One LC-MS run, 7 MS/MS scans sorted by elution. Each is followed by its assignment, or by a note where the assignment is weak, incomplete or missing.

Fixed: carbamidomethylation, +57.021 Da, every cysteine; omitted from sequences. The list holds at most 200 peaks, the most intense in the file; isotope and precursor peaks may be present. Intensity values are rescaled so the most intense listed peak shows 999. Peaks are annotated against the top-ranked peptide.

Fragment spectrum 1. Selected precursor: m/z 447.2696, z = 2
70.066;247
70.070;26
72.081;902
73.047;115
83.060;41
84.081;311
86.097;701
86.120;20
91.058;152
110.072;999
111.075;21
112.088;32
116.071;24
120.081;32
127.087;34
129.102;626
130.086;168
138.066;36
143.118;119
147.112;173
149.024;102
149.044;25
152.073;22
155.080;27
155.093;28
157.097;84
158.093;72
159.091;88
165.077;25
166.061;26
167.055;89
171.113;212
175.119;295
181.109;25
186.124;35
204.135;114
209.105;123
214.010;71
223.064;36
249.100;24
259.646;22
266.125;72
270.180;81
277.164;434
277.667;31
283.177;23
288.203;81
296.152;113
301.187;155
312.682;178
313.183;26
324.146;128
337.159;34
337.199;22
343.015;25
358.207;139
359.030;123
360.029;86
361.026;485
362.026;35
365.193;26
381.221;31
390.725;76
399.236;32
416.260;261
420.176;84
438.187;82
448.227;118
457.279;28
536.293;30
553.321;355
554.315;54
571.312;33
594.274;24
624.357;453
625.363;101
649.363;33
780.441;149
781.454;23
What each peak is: immonium H at 110.072, immonium V at 72.081, immonium L/I at 86.097, internal GV-CO at 129.102, y5 at 624.357, y4 2+ at 277.164, y4 at 553.321, y1 at 175.119, y3 at 416.260, b2 at 171.113, y5 2+ at 312.682, y7 at 780.441, internal AH at 209.105, a2 at 143.118, y5 13C at 625.363, internal GV at 157.097, y2 at 288.203, b3 at 270.180, y7 2+ at 390.725, internal HQ at 266.125, y1-NH3 at 158.093, internal AHQ at 337.159, immonium R-NH3 at 112.088, y3-NH3 at 399.236, y4 2+ 13C at 277.667, y4-NH3 at 536.293, internal GVAH at 365.193, y5 2+ 13C at 313.183, internal AH-CO at 181.109, immonium H 13C at 111.075
Assignment: LGVAHQLR
Probability: 99%
Monoisotopic mass: 892.5243 Da
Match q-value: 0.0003

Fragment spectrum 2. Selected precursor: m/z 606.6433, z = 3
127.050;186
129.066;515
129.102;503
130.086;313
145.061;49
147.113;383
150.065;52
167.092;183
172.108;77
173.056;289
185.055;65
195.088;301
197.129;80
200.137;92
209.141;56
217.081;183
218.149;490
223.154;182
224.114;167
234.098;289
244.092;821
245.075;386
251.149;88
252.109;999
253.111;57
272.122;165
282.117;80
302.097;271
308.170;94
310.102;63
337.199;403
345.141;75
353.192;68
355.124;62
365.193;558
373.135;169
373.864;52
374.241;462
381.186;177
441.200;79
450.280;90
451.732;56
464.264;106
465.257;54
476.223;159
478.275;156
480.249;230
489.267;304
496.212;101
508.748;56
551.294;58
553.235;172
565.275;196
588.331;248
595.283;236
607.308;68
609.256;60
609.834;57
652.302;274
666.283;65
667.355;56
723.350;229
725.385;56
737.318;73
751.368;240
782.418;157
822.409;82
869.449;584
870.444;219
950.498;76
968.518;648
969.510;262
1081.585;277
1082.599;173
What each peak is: internal GGH at 252.109, b3 at 244.092, y10 at 968.518, y9 at 869.449, internal LGGH at 365.193, b2 at 129.066, y1-H2O at 129.102, y2 at 218.149, y4 at 374.241, internal DE at 245.075, y1 at 147.113, y1-NH3 at 130.086, y5 at 489.267, internal GH at 195.088, internal GD at 173.056, y11 at 1081.585, internal GDE at 302.097, y6 at 588.331, internal SG-H2O at 127.050, internal DE-CO at 217.081, internal GH-CO at 167.092, internal HI-CO at 223.154, internal VSGH at 381.186, b4 at 373.135, internal VDG at 272.122, y8 at 782.418, internal GHI at 308.170, y2-H2O at 200.137, internal HI at 251.149, internal SGH at 282.117, y10-H2O at 950.498, a4 at 345.141, b8 at 737.318, b4-H2O at 355.124, internal GGH 13C at 253.111, y12 2+ at 609.834, y7 at 725.385, internal SG at 145.061
Assignment: AGDELGGHIVSGHVDGVAK
Probability: 99%
Monoisotopic mass: 1816.9068 Da
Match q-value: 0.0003

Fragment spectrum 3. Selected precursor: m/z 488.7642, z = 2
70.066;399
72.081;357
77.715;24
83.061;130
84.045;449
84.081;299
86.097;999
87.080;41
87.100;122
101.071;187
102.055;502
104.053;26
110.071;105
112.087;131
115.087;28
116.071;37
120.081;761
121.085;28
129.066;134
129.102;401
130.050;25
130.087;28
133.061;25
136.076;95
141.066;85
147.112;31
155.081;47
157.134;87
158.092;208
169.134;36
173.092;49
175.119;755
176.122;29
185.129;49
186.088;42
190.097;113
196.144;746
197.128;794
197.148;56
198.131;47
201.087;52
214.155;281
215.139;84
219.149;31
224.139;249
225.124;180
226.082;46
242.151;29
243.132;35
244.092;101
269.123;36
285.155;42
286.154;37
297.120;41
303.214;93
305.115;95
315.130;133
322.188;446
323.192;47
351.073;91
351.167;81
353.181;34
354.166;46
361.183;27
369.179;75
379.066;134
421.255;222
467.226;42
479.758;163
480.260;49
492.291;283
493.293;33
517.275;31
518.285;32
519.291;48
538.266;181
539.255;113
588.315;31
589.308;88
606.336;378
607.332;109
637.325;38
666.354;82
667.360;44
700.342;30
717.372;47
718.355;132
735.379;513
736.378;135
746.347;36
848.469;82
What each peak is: immonium L/I at 86.097, immonium F at 120.081, y1 at 175.119, y6 at 735.379, immonium E at 102.055, immonium E-H2O at 84.045, y2 at 322.188, y5 at 606.336, immonium V at 72.081, y4 at 492.291, a2 at 214.155, b2-H2O at 224.139, y3 at 421.255, y1-NH3 at 158.092, a1 at 101.071, b5-H2O at 538.266, b2-NH3 at 225.124, p-H2O 2+ at 479.758, y6 13C at 736.378, internal ENA at 315.130, y6-NH3 at 718.355, immonium R-NH3 at 112.087, immonium L/I 13C at 87.100, internal EN at 244.092, y5-NH3 at 589.308, internal LE-CO at 215.139, y7 at 848.469, p-H2O 2+ 13C at 480.260, y6-H2O at 717.372, y2 13C at 323.192, b3-NH3 at 354.166, internal EN-H2O at 226.082, b4-H2O at 467.226, internal NAV at 285.155, internal NA at 186.088, internal ENA-H2O at 297.120, b6-H2O at 637.325, internal LE at 243.132, b3-H2O at 353.181, y4 13C at 493.293, y1 13C at 176.122, b2 at 242.151, immonium F 13C at 121.085
Assignment: QLENAVFR
Probability: 99%
Monoisotopic mass: 975.5138 Da
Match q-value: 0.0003

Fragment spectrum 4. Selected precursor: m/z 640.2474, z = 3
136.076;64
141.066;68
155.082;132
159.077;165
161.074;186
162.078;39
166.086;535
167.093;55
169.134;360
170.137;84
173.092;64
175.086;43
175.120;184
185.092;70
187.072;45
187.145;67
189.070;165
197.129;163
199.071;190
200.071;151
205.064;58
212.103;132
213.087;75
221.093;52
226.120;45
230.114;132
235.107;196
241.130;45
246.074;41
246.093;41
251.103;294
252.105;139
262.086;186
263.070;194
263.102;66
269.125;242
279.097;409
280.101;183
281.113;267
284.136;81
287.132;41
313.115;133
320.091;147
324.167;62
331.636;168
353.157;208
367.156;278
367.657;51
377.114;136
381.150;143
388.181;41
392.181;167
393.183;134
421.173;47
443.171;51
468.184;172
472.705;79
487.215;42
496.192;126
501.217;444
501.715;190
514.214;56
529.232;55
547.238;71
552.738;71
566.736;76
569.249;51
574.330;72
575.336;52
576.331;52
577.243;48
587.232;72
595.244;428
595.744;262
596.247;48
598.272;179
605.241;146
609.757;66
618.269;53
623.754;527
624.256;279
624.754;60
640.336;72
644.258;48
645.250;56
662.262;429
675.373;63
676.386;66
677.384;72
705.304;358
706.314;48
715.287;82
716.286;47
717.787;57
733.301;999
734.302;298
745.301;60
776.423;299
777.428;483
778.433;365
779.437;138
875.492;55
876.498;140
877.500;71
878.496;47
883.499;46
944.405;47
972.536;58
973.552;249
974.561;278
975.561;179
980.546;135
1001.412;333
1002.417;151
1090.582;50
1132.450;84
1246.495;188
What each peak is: b8 at 733.301, y1 at 166.086, b15 2+ at 623.754, b12 2+ at 501.217, b7 at 662.262, b14 2+ at 595.244, a8 at 705.304, b12 at 1001.412, b8 13C at 734.302, b15 2+ 13C at 624.256, b8 2+ at 367.156, y2 at 281.113, b14 2+ 13C at 595.744, internal PGGG at 269.125, a4 at 353.157, internal M(+15.99)D at 263.070, b12 2+ 13C at 501.715, b15 at 1246.495, internal GM-CO at 161.074, internal GGM(+15.99) at 262.086, b5 at 468.184, b7 2+ at 331.636, a2 at 159.077, internal GM at 189.070, b12 13C at 1002.417, internal GM(+15.99)D at 320.091, b6 at 605.241, b4 at 381.150, internal GGM(+15.99)D at 377.114, internal PG at 155.082, internal PGG at 212.103, b13 at 1132.450, b8-H2O at 715.287, b11 2+ at 472.705, b13 2+ at 566.736, b6-H2O at 587.232, y2-H2O at 263.102, b15 2+ 13C2 at 624.754, internal GM(+15.99) at 205.064, b17 2+ at 717.787, b8 2+ 13C at 367.657, b14 2+ 13C2 at 596.247, b7-H2O at 644.258, a8 13C at 706.314, b8-H2O 13C at 716.286, y4-CH4SO at 421.173, b11 at 944.405, internal GAP at 226.120, b2 at 187.072, internal GGM at 246.093, internal GM-CO 13C at 162.078
Assignment: DAGHSHGAPGGGMGGMGGM(+15.99)DF
Probability: 75%
Other contenders: DAGHSHGAPGGGMGGM(+15.99)GGMDF (confidence 20%)
Positional isomers that this scan does not fully resolve.

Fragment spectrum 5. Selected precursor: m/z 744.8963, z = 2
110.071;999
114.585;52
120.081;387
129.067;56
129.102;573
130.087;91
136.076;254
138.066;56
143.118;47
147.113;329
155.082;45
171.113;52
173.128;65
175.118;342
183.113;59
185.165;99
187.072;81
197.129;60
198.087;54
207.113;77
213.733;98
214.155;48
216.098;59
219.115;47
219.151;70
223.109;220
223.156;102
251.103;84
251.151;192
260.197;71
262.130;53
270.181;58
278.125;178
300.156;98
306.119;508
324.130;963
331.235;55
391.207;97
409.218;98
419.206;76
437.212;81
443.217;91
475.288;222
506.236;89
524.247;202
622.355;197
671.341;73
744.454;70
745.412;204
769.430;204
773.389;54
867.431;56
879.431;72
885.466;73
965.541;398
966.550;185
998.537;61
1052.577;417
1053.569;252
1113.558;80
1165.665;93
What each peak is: immonium H at 110.071, b3 at 324.130, y1-H2O at 129.102, b3-H2O at 306.119, y10 at 1052.577, y9 at 965.541, immonium F at 120.081, y1 at 147.113, y5 at 475.288, y7 at 769.430, b5 at 524.247, y6 at 622.355, internal HL at 251.151, y9 13C at 966.550, internal HL-CO at 223.156, a4 at 409.218, y11 at 1165.665, y1-NH3 at 130.087, b5-H2O at 506.236, b4 at 437.212, b2 at 187.072, b4-H2O at 419.206, y2 at 260.197, internal PV at 197.129, internal GSA at 216.098, b8 at 867.431, y3 at 331.235, internal GSA-H2O at 198.087
Assignment: EGHLSPVFFGSALK
Probability: 99%
Monoisotopic mass: 1487.7773 Da
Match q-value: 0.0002

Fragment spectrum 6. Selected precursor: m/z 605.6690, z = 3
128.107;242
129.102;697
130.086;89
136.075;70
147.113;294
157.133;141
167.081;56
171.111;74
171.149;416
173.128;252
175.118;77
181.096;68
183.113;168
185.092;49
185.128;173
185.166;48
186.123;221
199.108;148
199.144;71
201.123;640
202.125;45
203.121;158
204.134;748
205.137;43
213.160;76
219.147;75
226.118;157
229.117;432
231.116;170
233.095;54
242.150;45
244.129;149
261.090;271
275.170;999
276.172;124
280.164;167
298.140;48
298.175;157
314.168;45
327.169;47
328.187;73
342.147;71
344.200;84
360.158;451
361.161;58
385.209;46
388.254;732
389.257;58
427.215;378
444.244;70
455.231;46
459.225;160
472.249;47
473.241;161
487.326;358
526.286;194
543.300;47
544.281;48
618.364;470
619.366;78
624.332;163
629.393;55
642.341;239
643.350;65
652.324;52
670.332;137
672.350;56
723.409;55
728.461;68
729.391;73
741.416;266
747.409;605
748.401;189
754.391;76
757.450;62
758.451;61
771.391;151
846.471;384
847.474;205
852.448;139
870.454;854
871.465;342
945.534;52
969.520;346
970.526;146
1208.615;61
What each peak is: y3 at 275.170, b8 at 870.454, y2 at 204.134, y4 at 388.254, y1-H2O at 129.102, b2 at 201.123, y7 at 747.409, y6 at 618.364, internal VEM at 360.158, internal VE at 229.117, internal VV-CO at 171.149, y8 at 846.471, b4-NH3 at 427.215, y5 at 487.326, b9 at 969.520, b8 13C at 871.465, y1 at 147.113, internal EM at 261.090, b7 at 741.416, a2 at 173.128, b6 at 642.341, y2-H2O at 186.123, y8 13C at 847.474, b10-NH3 2+ at 526.286, internal LA at 185.128, internal MV at 231.116, b2-H2O at 183.113, internal PTV-H2O at 280.164, b6-H2O at 624.332, internal EMVL at 473.241, internal VVEM at 459.225, internal MV-CO at 203.121, internal PTV at 298.175, internal DK at 244.129, internal PT at 199.108, b9 13C at 970.526, internal LA-CO at 157.133, b8-H2O at 852.448, y3 13C at 276.172, y1-NH3 at 130.086, internal MVL at 344.200, y6 13C at 619.366, internal VL at 213.160, internal PT-CO at 171.111, internal VEV at 328.187, y7-H2O at 729.391, internal VEM-H2O at 342.147, internal VV at 199.144, b4 at 444.244, internal PT-H2O at 181.096, b6 13C at 643.350, y4 13C at 389.257, internal VEM 13C at 361.161, b7-H2O at 723.409, internal EM-CO at 233.095, y9 at 945.534, b3-H2O at 298.140, internal VL-CO at 185.166, b2 13C at 202.125, internal LAG at 242.150, y2 13C at 205.137
Assignment: VTDKPTVEVVEMVLAGK
Probability: 99%
Monoisotopic mass: 1813.9859 Da
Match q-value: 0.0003

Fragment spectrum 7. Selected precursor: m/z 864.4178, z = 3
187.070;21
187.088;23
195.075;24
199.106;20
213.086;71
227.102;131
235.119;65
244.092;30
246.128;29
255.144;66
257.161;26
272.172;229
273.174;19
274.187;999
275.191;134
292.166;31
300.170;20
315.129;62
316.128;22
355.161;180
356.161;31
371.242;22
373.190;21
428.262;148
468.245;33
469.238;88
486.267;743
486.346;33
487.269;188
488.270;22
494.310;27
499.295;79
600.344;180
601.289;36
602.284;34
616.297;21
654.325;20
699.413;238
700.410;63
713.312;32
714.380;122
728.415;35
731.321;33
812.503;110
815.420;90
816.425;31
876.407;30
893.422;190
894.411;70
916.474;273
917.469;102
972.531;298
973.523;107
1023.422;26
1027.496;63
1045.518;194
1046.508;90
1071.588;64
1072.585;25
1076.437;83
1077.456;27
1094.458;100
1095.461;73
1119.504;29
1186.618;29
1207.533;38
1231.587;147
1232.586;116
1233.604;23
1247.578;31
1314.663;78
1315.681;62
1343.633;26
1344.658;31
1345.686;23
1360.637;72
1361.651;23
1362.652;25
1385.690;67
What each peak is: y2 at 274.187, y4 at 486.267, y8 at 916.474, y9 at 1045.518, b8 at 893.422, y4 13C at 487.269, internal PEQ at 355.161, y10 at 1231.587, y2 13C at 275.191, internal PE at 227.102, y6 at 714.380, y10 13C at 1232.586, y7 at 815.420, y4-NH3 at 469.238, b12 at 1360.637, internal DP at 213.086, y4-NH3 2+ at 235.119, y9-H2O at 1027.496, y5 at 601.289, internal PEQL at 468.245, internal PEQ 13C at 356.161, y11 at 1344.658, y7 13C at 816.425, b2 at 292.166, b11 at 1247.578, b8-NH3 at 876.407, b10 at 1119.504, b12-NH3 at 1343.633, y2-NH3 at 257.161, b12 13C2 at 1362.652, b12 13C at 1361.651, y4 13C2 at 488.270, internal WE at 316.128, y10 2+ at 616.297, internal GE at 187.070, internal LW at 300.170, internal PE-CO at 199.106, internal PEQLW at 654.325
Assignment: YKGLGEMNPEQLWETTLDPDVR
Probability: 99%
Monoisotopic mass: 2590.2374 Da
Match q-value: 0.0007

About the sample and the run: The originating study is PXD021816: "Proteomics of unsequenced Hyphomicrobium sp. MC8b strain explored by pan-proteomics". Origin (species): Hyphomicrobium sp. MC8b. Recorded for this sample: strain: MC8b; material: cells; medium: mineral minimal medium; time: exponential phase; genome: PRJEB40967. Peptides were generated by digestion with trypsin. Spectra from Q Exactive HF.